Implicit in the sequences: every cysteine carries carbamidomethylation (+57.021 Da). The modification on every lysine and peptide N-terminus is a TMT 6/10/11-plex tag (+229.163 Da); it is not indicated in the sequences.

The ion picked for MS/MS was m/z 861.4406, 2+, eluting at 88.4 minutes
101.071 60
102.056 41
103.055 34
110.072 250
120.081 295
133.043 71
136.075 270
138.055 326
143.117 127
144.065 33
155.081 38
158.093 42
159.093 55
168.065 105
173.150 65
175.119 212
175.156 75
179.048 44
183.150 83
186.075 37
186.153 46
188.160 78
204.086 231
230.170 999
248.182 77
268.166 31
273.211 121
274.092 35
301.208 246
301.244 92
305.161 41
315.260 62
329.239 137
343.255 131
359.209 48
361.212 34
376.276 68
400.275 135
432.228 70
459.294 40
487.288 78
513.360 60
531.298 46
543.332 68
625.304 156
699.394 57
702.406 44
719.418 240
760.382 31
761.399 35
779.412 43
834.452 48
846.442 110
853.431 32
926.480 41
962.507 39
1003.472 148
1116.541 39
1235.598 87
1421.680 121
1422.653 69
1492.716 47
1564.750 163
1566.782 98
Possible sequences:
#1 AWGSEQDLQGVFR 99%
Molecular formula: C74[13C]4H117N20[15N]O23
Calculated monoisotopic mass: 1720.8736 Da
Bond coverage: 7 of 12
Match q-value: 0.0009
Protein: Calmodulin like 5 (CALML5, A0A9L0RU14)
Location: 132-144
Protein's organism: Equus caballus
Observed mass: 1720.867 Da
Interpreted peaks:
101.071	immonium Q
102.056	immonium E
120.081	immonium F
158.093	y(1)-17
159.093	immonium W
175.119	y(1)
230.170	tag ion
273.211	a(1)
301.208	b(1)
305.161	y(2)-17
459.294	a(2)
487.288	b(2)
719.418	y(6)
760.382	b(5)
834.452	y(7)
962.507	y(8)
1003.472	b(7)
1116.541	b(8)
1235.598	y(11)
1421.680	y(12)

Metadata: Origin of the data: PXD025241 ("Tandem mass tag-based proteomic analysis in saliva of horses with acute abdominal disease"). Sample organism: Equus caballus. Sample details: material: saliva; mixed conditions: acute abdominal disease and healthy horses with pooled internal standard. Digestion: trypsin. The instrument was Q Exactive Plus.